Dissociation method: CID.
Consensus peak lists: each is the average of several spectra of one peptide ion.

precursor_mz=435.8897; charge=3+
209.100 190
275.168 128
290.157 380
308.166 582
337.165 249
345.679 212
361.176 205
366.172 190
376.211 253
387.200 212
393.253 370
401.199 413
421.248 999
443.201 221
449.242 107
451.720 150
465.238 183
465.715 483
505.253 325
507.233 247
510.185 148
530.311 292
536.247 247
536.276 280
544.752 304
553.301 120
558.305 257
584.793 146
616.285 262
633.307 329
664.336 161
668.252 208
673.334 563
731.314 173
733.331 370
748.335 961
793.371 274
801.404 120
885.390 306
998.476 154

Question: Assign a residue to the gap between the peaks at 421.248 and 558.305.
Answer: The observed gap, 137.057, agrees with the residue mass of histidine (H), 137.059.

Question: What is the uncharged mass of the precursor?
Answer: 1304.647 Da; that is (m/z − 1.00728) times 3.

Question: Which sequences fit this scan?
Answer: HAVLHDQETGAK
Reliability: very strong

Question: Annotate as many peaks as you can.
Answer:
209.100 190 b2
275.168 128 y3
290.157 380 b3-H2O
308.166 582 b3
337.165 249 b6(2+)
345.679 212 n/a
361.176 205 n/a
366.172 190 int. LHD
376.211 253 y4
387.200 212 n/a
393.253 370 a4
401.199 413 b7(2+)
421.248 999 b4
443.201 221 y8(2+)
449.242 107 n/a
451.720 150 n/a
465.238 183 int. VLHD
465.715 483 b8(2+)
505.253 325 y5
507.233 247 b9-H2O(2+)
510.185 148 int. HDQE
530.311 292 a5
536.247 247 b10-NH3(2+)
536.276 280 n/a
544.752 304 b10(2+)
553.301 120 n/a
558.305 257 b5
584.793 146 y11(2+)
616.285 262 y6-NH3
633.307 329 y6
664.336 161 n/a
668.252 208 n/a
673.334 563 b6
731.314 173 y7-NH3
733.331 370 n/a
748.335 961 y7
793.371 274 n/a
801.404 120 n/a
885.390 306 y8
998.476 154 y9

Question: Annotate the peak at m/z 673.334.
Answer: m/z 673.334 is labelled b6, which refers to the first 6 residues (HAVLHD), charge 1+.

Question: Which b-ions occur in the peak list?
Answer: b2, b3, b4, b5, b6, b7, b8 and b10.

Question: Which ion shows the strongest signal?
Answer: m/z 421.248, ion b4, the first 4 residues (HAVL), charge 1+.